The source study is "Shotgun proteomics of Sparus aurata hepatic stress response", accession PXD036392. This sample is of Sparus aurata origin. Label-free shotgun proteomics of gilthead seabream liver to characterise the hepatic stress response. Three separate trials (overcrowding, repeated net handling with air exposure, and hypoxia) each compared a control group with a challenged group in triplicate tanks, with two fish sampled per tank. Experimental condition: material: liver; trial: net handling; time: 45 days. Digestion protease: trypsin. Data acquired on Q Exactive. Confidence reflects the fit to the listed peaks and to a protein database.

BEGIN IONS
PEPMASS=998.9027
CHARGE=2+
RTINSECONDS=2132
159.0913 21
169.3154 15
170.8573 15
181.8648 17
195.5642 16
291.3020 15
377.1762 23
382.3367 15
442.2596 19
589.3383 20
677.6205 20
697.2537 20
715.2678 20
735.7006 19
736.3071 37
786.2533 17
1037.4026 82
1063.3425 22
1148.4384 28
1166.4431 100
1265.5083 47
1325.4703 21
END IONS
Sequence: WTSDNQVEGEDTEESRD, probable
PTMs: none
Precursor mass error: -1.1 ppm
Bonds covered: 5 of 16
Protein match: Tyrosine 3-monooxygenase/tryptophan 5-monooxygenase activation protein, beta polypeptide like (LOC115567184, A0A671V5M6)
Protein positions: 232-248
Species: Sparus aurata
Observed mass: 1995.791 Da
Cleavage: one end was not made by the enzyme
Order taken from the database: W1-Q6, G9-D11, T12-E14, S15-D17
Ion assignments: 159.0913: imm(W), 377.1762: y3, 715.2678: b6-NH3, 736.3071: y6, 1037.4026: y9, 1148.4384: y10-H2O, 1166.4431: y10, 1265.5083: y11